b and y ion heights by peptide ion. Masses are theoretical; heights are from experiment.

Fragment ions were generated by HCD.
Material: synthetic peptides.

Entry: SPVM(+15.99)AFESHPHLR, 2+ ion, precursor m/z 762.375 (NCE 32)
175.119 (I=28) y(1)
185.092 (I=32) b(2)
284.160 (I=27) b(3)
288.203 (I=12) y(2)
425.262 (I=7) y(3)
431.196 (I=24) b(4)
438.228 (I=6) y(7)^2+
502.233 (I=11) b(5)
511.762 (I=6) y(8)^2+
522.315 (I=100) y(4)
620.798 (I=21) y(10)^2+
649.301 (I=9) b(6)
659.374 (I=22) y(5)
670.332 (I=7) y(11)^2+
718.859 (I=10) y(12)^2+
746.406 (I=34) y(6)
778.344 (I=4) b(7)
875.448 (I=36) y(7)
1002.435 (I=7) b(9)
1022.517 (I=46) y(8)
1093.554 (I=55) y(9)
1236.547 (I=9) b(11)
1240.589 (I=16) y(10)

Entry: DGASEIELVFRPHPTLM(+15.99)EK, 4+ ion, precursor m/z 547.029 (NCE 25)
147.113 (I=4) y(1)
173.056 (I=26) b(2)
244.093 (I=20) b(3)
331.125 (I=4) b(4)
367.691 (I=4) y(6)^2+
460.167 (I=1) b(5)
495.275 (I=2) y(12)^3+
538.289 (I=29) y(13)^3+
575.983 (I=35) y(14)^3+
618.998 (I=27) y(15)^3+
636.332 (I=5) y(10)^2+
648.008 (I=100) y(16)^3+
671.687 (I=24) y(17)^3+
685.866 (I=4) y(11)^2+
690.694 (I=5) y(18)^3+
734.375 (I=2) y(6)
742.408 (I=6) y(12)^2+
806.929 (I=4) y(13)^2+
863.471 (I=2) y(14)^2+

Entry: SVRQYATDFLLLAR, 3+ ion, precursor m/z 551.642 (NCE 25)
175.119 (I=5) y(1)
180.124 (I=1) y(3)^2+
187.108 (I=2) b(2)
236.137 (I=1) b(4)^2+
236.666 (I=4) y(4)^2+
246.156 (I=15) y(2)
293.208 (I=4) y(5)^2+
317.669 (I=2) b(5)^2+
343.209 (I=2) b(3)
353.188 (I=7) b(6)^2+
359.240 (I=47) y(3)
366.742 (I=4) y(6)^2+
403.711 (I=7) b(7)^2+
424.255 (I=1) y(7)^2+
461.225 (I=18) b(8)^2+
471.267 (I=3) b(4)
472.324 (I=100) y(4)
474.779 (I=2) y(8)^2+
534.759 (I=19) b(9)^2+
585.408 (I=47) y(5)
591.301 (I=10) b(10)^2+
634.331 (I=9) b(5)
647.843 (I=3) b(11)^2+
704.385 (I=1) b(12)^2+
705.368 (I=19) b(6)
732.477 (I=23) y(6)
733.909 (I=4) y(12)^2+
783.444 (I=1) y(13)^2+
806.416 (I=7) b(7)
847.504 (I=16) y(7)
921.442 (I=30) b(8)
948.551 (I=14) y(8)
1019.588 (I=1) y(9)
1068.511 (I=21) b(9)
1181.595 (I=7) b(10)
1294.679 (I=1) b(11)

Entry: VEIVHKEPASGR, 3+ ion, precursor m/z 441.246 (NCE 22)
229.118 (I=33) b(2)
232.140 (I=1) y(2)
244.135 (I=20) y(5)^2+
319.172 (I=4) y(3)
342.202 (I=6) b(3)
353.716 (I=2) b(6)^2+
372.704 (I=6) y(7)^2+
390.210 (I=5) y(4)
418.237 (I=21) b(7)^2+
466.764 (I=2) b(8)^2+
487.262 (I=33) y(5)
490.767 (I=27) y(9)^2+
502.282 (I=3) b(9)^2+
547.309 (I=100) y(10)^2+
578.330 (I=2) b(5)
611.831 (I=55) y(11)^2+
616.305 (I=5) y(6)
706.425 (I=2) b(6)
744.400 (I=4) y(7)
835.467 (I=7) b(7)
881.459 (I=1) y(8)

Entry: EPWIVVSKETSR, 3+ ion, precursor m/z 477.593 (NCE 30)
175.119 (I=15) y(1)
182.103 (I=2) y(3)^2+
227.103 (I=1) b(2)
262.151 (I=4) y(2)
310.672 (I=10) y(5)^2+
354.188 (I=37) y(6)^2+
363.199 (I=11) y(3)
403.722 (I=61) y(7)^2+
453.256 (I=100) y(8)^2+
492.241 (I=29) y(4)
509.798 (I=47) y(9)^2+
585.314 (I=2) b(10)^2+
602.838 (I=41) y(10)^2+
620.336 (I=11) y(5)
651.364 (I=2) y(11)^2+
707.368 (I=56) y(6)
806.437 (I=31) y(7)
905.505 (I=25) y(8)
1018.589 (I=2) y(9)

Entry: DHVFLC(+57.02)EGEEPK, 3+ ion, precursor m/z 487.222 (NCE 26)
147.113 (I=3) y(1)
244.166 (I=60) y(2)
250.119 (I=1) b(4)^2+
253.093 (I=15) b(2)
280.140 (I=2) y(5)^2+
306.661 (I=8) b(5)^2+
344.661 (I=1) y(6)^2+
352.162 (I=37) b(3)
373.208 (I=6) y(3)
386.676 (I=6) b(6)^2+
424.676 (I=19) y(7)^2+
451.197 (I=2) b(7)^2+
479.708 (I=1) b(8)^2+
481.218 (I=5) y(8)^2+
499.230 (I=91) b(4)
502.251 (I=9) y(4)
559.272 (I=100) y(5)
612.314 (I=82) b(5)
688.315 (I=85) y(6)
772.345 (I=17) b(6)
848.345 (I=22) y(7)
901.387 (I=2) b(7)
958.409 (I=2) b(8)
1087.451 (I=1) b(9)